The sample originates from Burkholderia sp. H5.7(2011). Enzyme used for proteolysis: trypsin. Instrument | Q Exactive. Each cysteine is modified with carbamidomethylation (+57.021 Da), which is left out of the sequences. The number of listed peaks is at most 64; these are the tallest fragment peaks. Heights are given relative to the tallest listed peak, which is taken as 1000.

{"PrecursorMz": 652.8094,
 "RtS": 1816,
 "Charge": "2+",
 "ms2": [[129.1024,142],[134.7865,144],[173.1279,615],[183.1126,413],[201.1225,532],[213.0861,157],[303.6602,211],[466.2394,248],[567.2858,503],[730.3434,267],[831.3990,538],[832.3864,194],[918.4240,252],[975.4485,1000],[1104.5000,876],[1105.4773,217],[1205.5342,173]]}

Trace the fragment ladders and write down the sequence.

Precursor m/z 652.8094 at 2+ works out to 1303.604 Da neutral mass.

Take water plus a proton (19.018) as the start and read the y series from the C-terminus:
y ion 466.2394: +447.2216 = unidentified residues
y ion 567.2858: +101.0464 = T
y ion 730.3434: +163.0576 = Y
y ion 831.3990: +101.0556 = T
y ion 918.4240: +87.0250 = S
y ion 975.4485: +57.0245 = G
y ion 1104.5000: +129.0515 = E
y ion 1205.5342: +101.0342 = T
Delta (MH+ - last y): 99.08 = V

Combined: VTEGSTYT[gap 447.2216]. These steps give only the mass of each gap.

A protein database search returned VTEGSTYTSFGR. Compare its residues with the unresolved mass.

SFGR weighs 447.223, for the gap of 447.2216.
The peptide's calculated mass is 1303.604 Da.

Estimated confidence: 99%
Marked peaks: y4 (466.2394) | y5 (567.2858) | y6 (730.3434) | y7 (831.3990) | y8 (918.4240) | y9 (975.4485) | y10 (1104.5000) | y11 (1205.5342) | b2 (201.1225) | b2-18 (183.1126) | a2 (173.1279)